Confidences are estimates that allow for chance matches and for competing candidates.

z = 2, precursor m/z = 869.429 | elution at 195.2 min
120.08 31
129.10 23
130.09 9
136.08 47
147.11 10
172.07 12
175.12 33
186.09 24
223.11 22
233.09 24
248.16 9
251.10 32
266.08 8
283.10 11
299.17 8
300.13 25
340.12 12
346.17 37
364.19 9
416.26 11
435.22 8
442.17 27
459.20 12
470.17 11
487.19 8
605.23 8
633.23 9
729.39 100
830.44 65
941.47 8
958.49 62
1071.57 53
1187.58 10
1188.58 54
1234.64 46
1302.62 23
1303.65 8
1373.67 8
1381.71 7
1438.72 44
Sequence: NGQGFYLQTPSELQR (0.99)
Modifications: none
Molecular formula: C76H116N22O25
Calculated mass: 1736.8482 Da
Bonds covered: 10 of 14
Source protein: Lethal giant larvae homologue 2 domain-containing protein (TRIADDRAFT_31093, B3S8G3)
Measured neutral mass: 1736.843 Da
Fragment annotation:
mz,ion
120.08,imm. F
136.08,imm. Y
172.07,b2
175.12,y1
186.09,internal GQ
283.10,b3-17
300.13,b3
340.12,b4-17
416.26,y3
487.19,b5-17
729.39,y6
830.44,y7
941.47,y8-17
958.49,y8
1071.57,y9
1234.64,y10
1381.71,y11
1438.72,y12

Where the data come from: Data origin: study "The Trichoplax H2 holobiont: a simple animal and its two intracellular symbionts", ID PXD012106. Taxon: Trichoplax sp. H2. The sample: material: whole animals. Protein cleavage by trypsin. The instrument in this experiment was Q Exactive; ions were fragmented by HCD.